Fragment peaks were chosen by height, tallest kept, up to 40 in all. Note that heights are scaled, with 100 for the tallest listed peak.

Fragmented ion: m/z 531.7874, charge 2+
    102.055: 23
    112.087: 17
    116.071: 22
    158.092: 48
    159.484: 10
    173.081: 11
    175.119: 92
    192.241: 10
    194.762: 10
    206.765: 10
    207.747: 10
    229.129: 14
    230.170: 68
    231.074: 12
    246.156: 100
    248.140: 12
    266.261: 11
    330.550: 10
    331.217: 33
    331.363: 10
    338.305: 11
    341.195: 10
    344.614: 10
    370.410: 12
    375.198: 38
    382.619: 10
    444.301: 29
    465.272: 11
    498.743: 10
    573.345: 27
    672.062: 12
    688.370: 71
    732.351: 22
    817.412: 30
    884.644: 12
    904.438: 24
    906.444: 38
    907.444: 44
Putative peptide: [TMT6plex]-TLEDEAR [99%]
PTMs: a TMT 6/10/11-plex tag on the N-terminus
Molecular formula: C41[13C]4H76N11[15N]O17
Explained intensity: 64%
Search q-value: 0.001
Observed mass: 1061.560 Da
Stretches of unproven order: none
Fragment annotation: 246.156 is y2; 175.119 is y1; 688.370 is b4; 230.170 is intact tag; 158.092 is y1-NH3; 375.198 is y3; 331.217 is b1; 817.412 is b5; 444.301 is b2; 573.345 is b3; 102.055 is imm E; 732.351 is y6; 112.087 is imm R-NH3; 229.129 is y2-NH3

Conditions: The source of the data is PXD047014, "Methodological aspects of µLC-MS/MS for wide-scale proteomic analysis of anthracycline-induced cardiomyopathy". Species sampled: Oryctolagus cuniculus. The study tests whether microflow LC-MS/MS can replace nanoflow LC-MS/MS for deep TMT-based proteomics, applied to rabbit left ventricular myocardium from severe daunorubicin-induced cardiomyopathy. Three daunorubicin-treated and three saline control rabbits were TMT-labelled, pooled, and analysed after 1D or 2D (high-pH fractionation) separation. Recorded for this sample: strain: New Zealand White; material: left ventricular myocardium; tmt channels: daunorubicin-treated and saline control, 3 animals each. Cleaved with trypsin. MS instrument: Q Exactive | fragmentation: HCD.